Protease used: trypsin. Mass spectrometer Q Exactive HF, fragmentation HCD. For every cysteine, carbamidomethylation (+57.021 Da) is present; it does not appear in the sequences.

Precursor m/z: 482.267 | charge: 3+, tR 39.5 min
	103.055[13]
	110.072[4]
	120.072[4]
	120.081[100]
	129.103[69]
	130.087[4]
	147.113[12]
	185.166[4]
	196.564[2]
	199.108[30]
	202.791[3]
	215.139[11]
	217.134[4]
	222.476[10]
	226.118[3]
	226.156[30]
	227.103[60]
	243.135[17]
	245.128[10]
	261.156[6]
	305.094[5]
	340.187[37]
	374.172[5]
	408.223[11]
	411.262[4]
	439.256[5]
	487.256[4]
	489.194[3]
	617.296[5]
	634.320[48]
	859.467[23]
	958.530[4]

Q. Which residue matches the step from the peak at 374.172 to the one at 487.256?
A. The step is 113.084; leucine or isoleucine (L/I) has residue mass 113.084 and matches it.

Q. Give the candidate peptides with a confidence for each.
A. FPELVPKPEFNK
Confidence: high, 99%

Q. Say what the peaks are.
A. 120.081 (immonium F) | 129.103 (y(1)-H2O) | 130.087 (y(1)-NH3) | 147.113 (y(1)) | 199.108 (PE-CO internal) | 215.139 (EL-CO internal) | 217.134 (a(2)) | 226.156 (PK internal) | 227.103 (PE internal) | 243.135 (EL internal) | 245.128 (b(2)) | 261.156 (y(2)) | 340.187 (PEL internal) | 374.172 (b(3)) | 408.223 (y(3)) | 439.256 (PELV internal) | 487.256 (b(4)) | 617.296 (y(5)-NH3) | 634.320 (y(5)) | 859.467 (y(7)) | 958.530 (y(8))

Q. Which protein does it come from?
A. Acyl-protein thioesterase 1 (SMACR_05471, A0A8S8ZH91), residues 159 to 170.